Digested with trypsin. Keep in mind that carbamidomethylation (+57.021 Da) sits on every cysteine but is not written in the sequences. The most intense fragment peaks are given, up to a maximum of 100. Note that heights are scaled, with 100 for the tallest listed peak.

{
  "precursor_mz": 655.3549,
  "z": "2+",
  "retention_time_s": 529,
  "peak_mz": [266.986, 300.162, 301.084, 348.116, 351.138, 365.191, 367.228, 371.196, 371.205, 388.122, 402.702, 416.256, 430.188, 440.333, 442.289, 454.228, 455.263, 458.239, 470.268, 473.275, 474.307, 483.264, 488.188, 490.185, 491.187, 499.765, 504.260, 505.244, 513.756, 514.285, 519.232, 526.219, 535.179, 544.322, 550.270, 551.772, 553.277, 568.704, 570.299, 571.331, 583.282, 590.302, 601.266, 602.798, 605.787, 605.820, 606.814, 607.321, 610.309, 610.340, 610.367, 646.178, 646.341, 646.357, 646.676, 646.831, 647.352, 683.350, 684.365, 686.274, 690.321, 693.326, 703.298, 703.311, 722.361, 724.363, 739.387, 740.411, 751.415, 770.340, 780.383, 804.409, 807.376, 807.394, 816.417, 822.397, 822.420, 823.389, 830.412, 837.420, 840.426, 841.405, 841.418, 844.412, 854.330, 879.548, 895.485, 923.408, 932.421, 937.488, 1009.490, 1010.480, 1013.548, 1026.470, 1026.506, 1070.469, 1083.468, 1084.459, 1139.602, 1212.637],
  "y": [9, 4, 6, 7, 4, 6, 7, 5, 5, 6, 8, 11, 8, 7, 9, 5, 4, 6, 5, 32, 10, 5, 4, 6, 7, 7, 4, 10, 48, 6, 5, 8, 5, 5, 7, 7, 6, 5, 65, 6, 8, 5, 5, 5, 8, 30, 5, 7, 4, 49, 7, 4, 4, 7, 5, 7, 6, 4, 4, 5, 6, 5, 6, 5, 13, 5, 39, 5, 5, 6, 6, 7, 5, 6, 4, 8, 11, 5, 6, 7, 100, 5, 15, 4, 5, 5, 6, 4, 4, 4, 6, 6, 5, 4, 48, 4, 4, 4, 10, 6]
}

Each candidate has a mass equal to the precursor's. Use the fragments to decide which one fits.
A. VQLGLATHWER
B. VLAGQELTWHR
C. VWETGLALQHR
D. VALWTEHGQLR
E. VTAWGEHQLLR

The answer is D.

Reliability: 0.99
Marked peaks:
| m/z | ion |
|---|---|
| 371.205 | int ALW |
| 416.256 | y3 |
| 470.268 | b4 |
| 473.275 | y4 |
| 505.244 | y8-NH3^2 |
| 513.756 | y8^2 |
| 570.299 | y9^2 |
| 571.331 | b5 |
| 605.820 | y10^2 |
| 610.340 | y5 |
| 646.341 | precursor-H2O^2 |
| 646.831 | precursor-NH3^2 |
| 722.361 | y6-NH3 |
| 739.387 | y6 |
| 822.420 | y7-H2O |
| 823.389 | y7-NH3 |
| 837.420 | b7 |
| 840.426 | y7 |
| 1009.490 | y8-NH3 |
| 1026.506 | y8 |
| 1139.602 | y9 |